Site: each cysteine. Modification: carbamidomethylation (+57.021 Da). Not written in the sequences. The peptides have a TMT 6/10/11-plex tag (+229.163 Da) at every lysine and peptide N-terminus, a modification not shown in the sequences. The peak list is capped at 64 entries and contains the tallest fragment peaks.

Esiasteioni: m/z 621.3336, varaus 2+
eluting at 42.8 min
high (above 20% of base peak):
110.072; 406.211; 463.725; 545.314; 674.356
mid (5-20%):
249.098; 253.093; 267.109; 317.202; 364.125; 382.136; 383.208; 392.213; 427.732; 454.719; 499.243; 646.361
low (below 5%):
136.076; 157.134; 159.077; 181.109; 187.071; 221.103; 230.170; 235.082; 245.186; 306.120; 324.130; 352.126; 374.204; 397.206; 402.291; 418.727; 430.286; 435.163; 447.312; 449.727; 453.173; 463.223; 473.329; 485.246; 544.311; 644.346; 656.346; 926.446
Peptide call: SIDEHDAII 99%
Modified residues: only the fixed ones
Molecular formula: C51[13C]4H89N12[15N]O19
Precursor error: +2.0 ppm
Share of listed intensity explained: 86%
Bonds covered: 7 of 8
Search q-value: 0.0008
Organism: Mus musculus
Stretches of unproven order: none
Fragment assignments: y2 (245.186); b1 (317.202); b2 (430.286); b3 (545.314); b4 (674.356); b5++ (406.211); b6 (926.446); b6++ (463.725); b7++ (499.243); b4-H2O (656.346); b5-H2O++ (397.206); b6-H2O++ (454.719); a2 (402.291); a4 (646.361); int. DA-CO (159.077); int. DA (187.071); int. EH-H2O (249.098); int. HD (253.093); int. EH (267.109); int. HDA (324.130); int. DEH-H2O (364.125); int. DEH (382.136); int. EHDA (453.173); imm(H) (110.072); cleaved tag (230.170)

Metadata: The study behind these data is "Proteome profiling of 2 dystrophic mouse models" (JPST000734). Organism: Mus musculus. Sample conditions: strain: C57BL/6 background; material: tibialis anterior muscle; health: mixed: healthy and Duchenne muscular dystrophy models; multiplexed genotypes: wild type, mdx, mdx52 (3 mice each); fraction: IEF fraction 14. The proteins were cleaved with trypsin. For these measurements the instrument was Q Exactive and fragmentation was done by HCD.